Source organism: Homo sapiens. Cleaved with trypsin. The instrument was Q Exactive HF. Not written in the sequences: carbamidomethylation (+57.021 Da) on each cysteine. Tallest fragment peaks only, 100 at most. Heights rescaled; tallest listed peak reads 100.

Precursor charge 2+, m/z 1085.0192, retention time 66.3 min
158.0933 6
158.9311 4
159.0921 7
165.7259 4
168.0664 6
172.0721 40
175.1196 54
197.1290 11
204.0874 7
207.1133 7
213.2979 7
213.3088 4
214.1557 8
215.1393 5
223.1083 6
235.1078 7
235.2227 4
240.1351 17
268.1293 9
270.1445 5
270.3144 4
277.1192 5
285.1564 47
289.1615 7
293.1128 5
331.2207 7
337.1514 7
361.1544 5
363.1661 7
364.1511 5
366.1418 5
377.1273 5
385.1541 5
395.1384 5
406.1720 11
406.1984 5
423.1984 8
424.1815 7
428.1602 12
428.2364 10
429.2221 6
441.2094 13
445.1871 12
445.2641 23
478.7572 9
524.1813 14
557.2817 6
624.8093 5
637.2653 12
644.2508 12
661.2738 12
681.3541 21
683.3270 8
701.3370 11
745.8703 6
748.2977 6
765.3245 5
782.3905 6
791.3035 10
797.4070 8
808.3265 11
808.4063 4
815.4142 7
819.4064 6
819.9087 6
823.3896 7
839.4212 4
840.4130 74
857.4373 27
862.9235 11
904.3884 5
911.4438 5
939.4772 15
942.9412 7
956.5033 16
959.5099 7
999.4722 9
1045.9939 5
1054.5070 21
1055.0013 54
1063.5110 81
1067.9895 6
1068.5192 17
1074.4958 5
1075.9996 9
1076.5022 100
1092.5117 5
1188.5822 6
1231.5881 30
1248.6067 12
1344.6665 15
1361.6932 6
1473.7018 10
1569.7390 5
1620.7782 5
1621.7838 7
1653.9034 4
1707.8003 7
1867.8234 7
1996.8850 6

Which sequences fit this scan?
1. [Carbamyl]-QLCSFEIYEVPWENRR (0.90)

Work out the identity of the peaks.
158.09 y1-NH3 | 159.09 Imm-W | 172.07 b1 | 175.12 y1 | 197.13 int VP | 207.11 int SF-CO | 235.11 int SF | 268.13 b2-NH3 | 277.12 int FE | 285.16 b2 | 293.11 int YE | 331.22 y2 | 361.15 int LCS | 364.15 int SFE | 377.13 int CSF-H2O | 395.14 int CSF | 406.20 int EIY | 428.16 b3-NH3 | 428.24 y3-NH3 | 445.19 b3 | 445.26 y3 | 524.18 int CSFE | 557.28 y4-NH3 | 624.81 y9 2+ | 661.27 b5-H2O | 681.35 y10 2+ | 683.33 int PWENR | 745.87 y11 2+ | 791.30 b6-NH3 | 808.33 b6 | 819.41 y12 2+ | 819.91 y12 2+ isotope | 839.42 y6-H2O | 840.41 y6-NH3 | 857.44 y6 | 862.92 y13 2+ | 904.39 b7-NH3 | 939.48 y7-NH3 | 942.94 y14 2+ | 956.50 y7 | 999.47 y15 2+ | 1068.52 y8-NH3 | 1076.00 parent-H2O 2+ | 1076.50 parent-NH3 2+ | 1231.59 y9-NH3 | 1248.61 y9 | 1344.67 y10-NH3 | 1361.69 y10 | 1473.70 y11-NH3 | 1620.78 y12-NH3 | 1621.78 y12-NH3 isotope | 1707.80 y13-NH3 | 1867.82 y14-NH3

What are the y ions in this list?
y1, y2, y3, y6, y7, y9, y10, y11, y12, y13, y14 and y15.

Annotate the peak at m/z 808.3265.
m/z 808.3265, ion b6, the first 6 residues (QLCSFE), charge 1+.

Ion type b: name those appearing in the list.
b1, b2, b3 and b6.